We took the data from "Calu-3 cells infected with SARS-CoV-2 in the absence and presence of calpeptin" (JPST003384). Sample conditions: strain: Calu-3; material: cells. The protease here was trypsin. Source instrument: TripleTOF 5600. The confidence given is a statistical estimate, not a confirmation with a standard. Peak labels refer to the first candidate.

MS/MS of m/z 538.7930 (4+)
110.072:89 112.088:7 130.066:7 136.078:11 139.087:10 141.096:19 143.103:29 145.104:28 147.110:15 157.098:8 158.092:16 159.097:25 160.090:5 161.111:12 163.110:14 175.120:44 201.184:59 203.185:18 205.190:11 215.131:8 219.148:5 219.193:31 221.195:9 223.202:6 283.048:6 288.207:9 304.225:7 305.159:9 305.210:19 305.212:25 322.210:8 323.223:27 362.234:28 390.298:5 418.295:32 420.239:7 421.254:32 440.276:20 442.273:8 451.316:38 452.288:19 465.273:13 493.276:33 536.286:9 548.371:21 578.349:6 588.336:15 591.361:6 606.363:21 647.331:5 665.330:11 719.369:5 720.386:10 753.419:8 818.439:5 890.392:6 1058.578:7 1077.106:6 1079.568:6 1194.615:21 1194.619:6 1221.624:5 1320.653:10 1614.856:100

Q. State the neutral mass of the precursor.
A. The neutral mass is 2151.143 Da, from (m/z − 1.00728) × 4.

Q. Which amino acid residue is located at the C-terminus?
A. It is lysine (K).

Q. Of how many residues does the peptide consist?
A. A total of 12 residues.

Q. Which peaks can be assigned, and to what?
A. 451.316: y1; 548.371: y2; 418.295: b1; 465.273: b5++; 1058.578: b6; 1320.653: b8; 390.298: a1; 110.072: H immonium; 112.088: R-NH3 immonium; 305.212: cleaved tag

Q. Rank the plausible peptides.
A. [iTRAQ8plex]-LPEREEIC[Methylthio]HFPK[iTRAQ8plex]
Probability correct: 99%

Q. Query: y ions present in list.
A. y1 and y2.